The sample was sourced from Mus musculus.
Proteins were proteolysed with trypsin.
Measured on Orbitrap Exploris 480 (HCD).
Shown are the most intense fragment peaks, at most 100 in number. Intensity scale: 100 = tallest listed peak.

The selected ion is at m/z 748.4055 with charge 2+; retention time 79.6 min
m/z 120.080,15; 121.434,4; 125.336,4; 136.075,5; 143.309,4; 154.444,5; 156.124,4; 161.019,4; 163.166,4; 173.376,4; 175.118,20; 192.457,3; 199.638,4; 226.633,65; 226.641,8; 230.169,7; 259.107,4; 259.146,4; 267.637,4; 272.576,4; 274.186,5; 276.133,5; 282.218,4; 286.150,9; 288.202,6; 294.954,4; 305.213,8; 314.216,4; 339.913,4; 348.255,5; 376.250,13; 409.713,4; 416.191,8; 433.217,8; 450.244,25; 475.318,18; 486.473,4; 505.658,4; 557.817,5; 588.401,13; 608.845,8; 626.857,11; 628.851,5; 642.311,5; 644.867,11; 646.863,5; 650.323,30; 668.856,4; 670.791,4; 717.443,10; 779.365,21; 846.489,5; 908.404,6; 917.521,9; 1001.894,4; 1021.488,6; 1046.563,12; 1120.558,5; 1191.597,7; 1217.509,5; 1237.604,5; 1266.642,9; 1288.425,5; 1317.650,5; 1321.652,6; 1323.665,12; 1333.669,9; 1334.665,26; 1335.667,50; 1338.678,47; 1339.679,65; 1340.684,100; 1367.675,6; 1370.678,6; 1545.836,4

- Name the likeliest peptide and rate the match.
  (tmtpro)-AVLEEAEFQR
Probability correct: 99%
Alternative assignments: none

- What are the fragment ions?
  120.08  immonium F
175.12  y1
286.15  y2-17
305.21  whole tag
348.26  a1
376.25  b1
433.22  y3-17
450.24  y3
475.32  b2
588.40  b3
650.32  y5
717.44  b4
779.37  y6
846.49  b5
908.40  y7
917.52  b6
1021.49  y8
1046.56  b7
1120.56  y9